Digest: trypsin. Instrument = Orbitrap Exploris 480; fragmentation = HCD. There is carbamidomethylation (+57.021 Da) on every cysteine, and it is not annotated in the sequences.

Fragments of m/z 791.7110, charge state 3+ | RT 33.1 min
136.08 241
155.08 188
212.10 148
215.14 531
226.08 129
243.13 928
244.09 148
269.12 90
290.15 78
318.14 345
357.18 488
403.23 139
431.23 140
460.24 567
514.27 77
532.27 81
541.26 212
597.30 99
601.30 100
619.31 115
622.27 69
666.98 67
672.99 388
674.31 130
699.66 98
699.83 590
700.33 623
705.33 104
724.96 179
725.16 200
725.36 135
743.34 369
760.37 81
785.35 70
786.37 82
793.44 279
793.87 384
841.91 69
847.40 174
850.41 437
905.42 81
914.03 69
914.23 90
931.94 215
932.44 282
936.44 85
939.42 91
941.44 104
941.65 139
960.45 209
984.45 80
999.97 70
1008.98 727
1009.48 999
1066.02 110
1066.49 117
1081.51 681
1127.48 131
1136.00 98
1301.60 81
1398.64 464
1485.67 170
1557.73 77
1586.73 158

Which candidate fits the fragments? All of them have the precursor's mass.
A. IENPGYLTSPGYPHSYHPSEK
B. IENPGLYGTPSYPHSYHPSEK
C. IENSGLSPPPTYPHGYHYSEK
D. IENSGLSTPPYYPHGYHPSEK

The answer is A. Matched b and y fragment ions: 21 for A, 14 for B, 3 for C and 7 for D.

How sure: almost certain, 99%
Labelled peaks:
y4 460.24
y5 597.30
y6 760.37
y7 847.40
y8 984.45
y9 1081.51
y9++ 541.26
y11 1301.60
y12 1398.64
y12++ 699.83
y13 1485.67
y13++ 743.34
y14 1586.73
y14++ 793.87
y15++ 850.41
y16++ 931.94
y17++ 960.45
y18++ 1008.98
y18+++ 672.99
b2 243.13
b3 357.18
b6 674.31
y5-H2O++ 290.15
y14-NH3++ 785.35
y18-H2O++ 999.97
a2 215.14
PG internal 155.08
NP internal 212.10
EN-H2O internal 226.08
EN internal 244.09
NPG internal 269.12
PGY internal 318.14
PGYL internal 431.23
PGYLTS internal 619.31
PHSYH internal 622.27
immonium Y 136.08
y12++ iso1 700.33
y16++ iso1 932.44
y18++ iso1 1009.48